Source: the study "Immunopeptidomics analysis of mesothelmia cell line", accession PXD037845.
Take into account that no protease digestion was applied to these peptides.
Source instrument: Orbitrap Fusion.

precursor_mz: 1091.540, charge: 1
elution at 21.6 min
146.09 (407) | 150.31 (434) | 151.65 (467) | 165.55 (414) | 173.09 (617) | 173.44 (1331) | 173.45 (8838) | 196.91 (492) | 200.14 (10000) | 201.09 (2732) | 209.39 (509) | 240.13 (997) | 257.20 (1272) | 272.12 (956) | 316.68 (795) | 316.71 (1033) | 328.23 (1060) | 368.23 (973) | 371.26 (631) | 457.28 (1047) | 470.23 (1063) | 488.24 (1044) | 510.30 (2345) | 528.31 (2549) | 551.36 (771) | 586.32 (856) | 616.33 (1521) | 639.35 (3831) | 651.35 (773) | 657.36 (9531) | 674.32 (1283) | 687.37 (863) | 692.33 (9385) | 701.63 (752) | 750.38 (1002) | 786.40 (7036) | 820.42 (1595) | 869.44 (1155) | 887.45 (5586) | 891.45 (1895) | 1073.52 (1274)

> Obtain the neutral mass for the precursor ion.
1090.533 Da, calculated as (m/z − 1.00728) × 1.

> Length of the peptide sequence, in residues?
Length: 9 residues.

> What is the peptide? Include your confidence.
AEAKKEETW (confidence 0.99)

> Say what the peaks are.
173.09 is a2; 200.14 is internal AK; 201.09 is b2; 257.20 is internal KK; 272.12 is b3; 328.23 is internal AKK; 457.28 is internal EAKK; 488.24 is internal KEET; 510.30 is b5-H2O; 528.31 is b5; 639.35 is b6-H2O; 657.36 is b6; 674.32 is y5-H2O; 692.33 is y5; 786.40 is b7; 820.42 is y6; 869.44 is b8-H2O; 887.45 is b8; 891.45 is y7; 1073.52 is prec-H2O

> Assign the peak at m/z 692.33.
m/z 692.33, ion y5, the last 5 residues (KEETW), charge 1+.

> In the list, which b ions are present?
b2, b3, b5, b6, b7 and b8.